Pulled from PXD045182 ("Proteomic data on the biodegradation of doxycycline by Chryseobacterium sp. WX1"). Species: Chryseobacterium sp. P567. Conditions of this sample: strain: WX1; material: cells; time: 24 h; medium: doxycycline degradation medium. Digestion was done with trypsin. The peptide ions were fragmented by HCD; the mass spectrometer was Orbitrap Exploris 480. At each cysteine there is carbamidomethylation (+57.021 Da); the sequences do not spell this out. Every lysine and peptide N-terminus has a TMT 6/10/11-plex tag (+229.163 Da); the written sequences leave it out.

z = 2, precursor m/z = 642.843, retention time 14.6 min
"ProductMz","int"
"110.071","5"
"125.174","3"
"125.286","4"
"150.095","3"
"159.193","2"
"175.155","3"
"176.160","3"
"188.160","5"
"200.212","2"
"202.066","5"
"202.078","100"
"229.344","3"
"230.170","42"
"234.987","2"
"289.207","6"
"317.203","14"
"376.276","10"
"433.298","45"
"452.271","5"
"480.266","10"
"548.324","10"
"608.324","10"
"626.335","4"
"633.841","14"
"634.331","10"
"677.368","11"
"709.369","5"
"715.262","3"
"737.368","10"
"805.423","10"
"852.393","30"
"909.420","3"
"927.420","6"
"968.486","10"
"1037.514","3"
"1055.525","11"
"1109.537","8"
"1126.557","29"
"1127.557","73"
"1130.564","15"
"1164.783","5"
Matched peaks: 376.276: y1 +K, 433.298: y2 +G, 548.324: y3 +D, 677.368: y4 +E, 805.423: y5 +Q, 968.486: y6 +Y, 317.203: b1 +S, 480.266: b2 +Y, 608.324: b3 +Q, 737.368: b4 +E, 852.393: b5 +D, 909.420: b6 +G, 289.207: a1, 452.271: a2, 709.369: a4, 633.841: prec-18^2+, 634.331: prec-17^2+, 230.170: cleaved tag
Best hit: SYQEDGK (99%)
PTMs: only the fixed ones
Elemental formula: C50[13C]8H91N11[15N]2O19
Matched intensity: 46%
Neutral mass: 1283.671 Da
Order not fixed by the main ion series: none